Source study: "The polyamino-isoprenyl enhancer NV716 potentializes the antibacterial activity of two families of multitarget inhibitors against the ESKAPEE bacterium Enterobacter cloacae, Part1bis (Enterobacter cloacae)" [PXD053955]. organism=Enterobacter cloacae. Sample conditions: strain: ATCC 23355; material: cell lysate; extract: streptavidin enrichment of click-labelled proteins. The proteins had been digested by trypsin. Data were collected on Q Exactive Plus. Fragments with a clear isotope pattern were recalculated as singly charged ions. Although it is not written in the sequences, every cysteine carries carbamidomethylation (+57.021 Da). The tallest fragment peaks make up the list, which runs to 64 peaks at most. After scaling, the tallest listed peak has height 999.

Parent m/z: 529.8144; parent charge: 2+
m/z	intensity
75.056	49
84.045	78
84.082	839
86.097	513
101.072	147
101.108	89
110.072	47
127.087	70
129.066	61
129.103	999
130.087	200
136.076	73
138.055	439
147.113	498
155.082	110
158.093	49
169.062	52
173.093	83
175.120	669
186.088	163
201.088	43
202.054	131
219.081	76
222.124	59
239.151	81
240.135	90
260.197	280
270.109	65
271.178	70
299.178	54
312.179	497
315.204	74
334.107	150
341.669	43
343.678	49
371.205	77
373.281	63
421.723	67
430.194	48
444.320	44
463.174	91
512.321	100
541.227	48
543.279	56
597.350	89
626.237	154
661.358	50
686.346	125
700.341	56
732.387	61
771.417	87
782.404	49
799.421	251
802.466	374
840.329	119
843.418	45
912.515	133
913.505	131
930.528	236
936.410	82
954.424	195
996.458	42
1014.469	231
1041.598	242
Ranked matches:
1. KQTEQALLK - low, 50%
2. KQTEQALIK - low, 50%
These differ only by I and L, which have the same mass.
Peaks accounted for under the best match:
| m/z | ion |
|---|---|
| 84.045 | E-H2O immonium |
| 84.082 | K-NH3 immonium |
| 86.097 | L/I immonium |
| 101.072 | Q immonium |
| 101.108 | a1 |
| 129.103 | y1-H2O |
| 130.087 | y1-NH3 |
| 147.113 | y1 |
| 239.151 | b2-H2O |
| 240.135 | b2-NH3 |
| 260.197 | y2 |
| 343.678 | b6++ |
| 373.281 | y3 |
| 430.194 | internal TEQA |
| 444.320 | y4 |
| 686.346 | b6 |
| 782.404 | b7-NH3 |
| 802.466 | y7 |
| 912.515 | b8 |
| 913.505 | y8-NH3 |
| 930.528 | y8 |